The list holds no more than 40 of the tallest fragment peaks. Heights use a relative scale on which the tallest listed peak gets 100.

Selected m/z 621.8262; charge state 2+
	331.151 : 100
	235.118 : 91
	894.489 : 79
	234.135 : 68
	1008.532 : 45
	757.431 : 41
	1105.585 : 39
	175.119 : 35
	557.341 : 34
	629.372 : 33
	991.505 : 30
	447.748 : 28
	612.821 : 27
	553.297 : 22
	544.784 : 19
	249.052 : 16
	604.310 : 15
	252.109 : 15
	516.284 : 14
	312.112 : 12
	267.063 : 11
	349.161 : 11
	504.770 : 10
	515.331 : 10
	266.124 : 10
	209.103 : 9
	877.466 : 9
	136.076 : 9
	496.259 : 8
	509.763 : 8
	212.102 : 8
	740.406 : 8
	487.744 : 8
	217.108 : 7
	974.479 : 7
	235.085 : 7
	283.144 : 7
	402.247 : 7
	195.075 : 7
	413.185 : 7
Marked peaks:
  175.119 y1
  402.247 y3
  516.284 y4
  629.372 y5
  757.431 y6
  894.489 y7
  447.748 y7++
  1008.532 y8
  504.770 y8++
  1105.585 y9
  553.297 y9++
  235.118 b2
  349.161 b3
  740.406 y6-NH3
  877.466 y7-NH3
  991.505 y8-NH3
  496.259 y8-NH3++
  544.784 y9-NH3++
  217.108 b2-H2O
  331.151 b3-H2O
  612.821 p-H2O++
  212.102 int PN
  252.109 int NH
  266.124 int HQ
Putative peptide: HPNHQLNLNR
Certainty: very high
Mods: none; Molecular formula: C52H83N21O15; Monoisotopic mass: 1241.6378 Da; Mass error: +0.1 ppm; Explained intensity: 75%; Cleavages seen: 8 of 9; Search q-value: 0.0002; Protein match: Eukaryotic translation initiation factor 3 subunit 7 (PTSG_05090, F2UAH9); Species: Salpingoeca rosetta; Neutral mass: 1241.638 Da; Order not fixed by the main ion series: L8-N9

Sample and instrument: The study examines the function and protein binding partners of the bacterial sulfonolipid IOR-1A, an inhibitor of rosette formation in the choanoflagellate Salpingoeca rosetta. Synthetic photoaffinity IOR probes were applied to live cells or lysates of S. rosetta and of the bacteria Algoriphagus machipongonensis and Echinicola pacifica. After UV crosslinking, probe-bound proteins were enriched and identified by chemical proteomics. Cleaved with trypsin.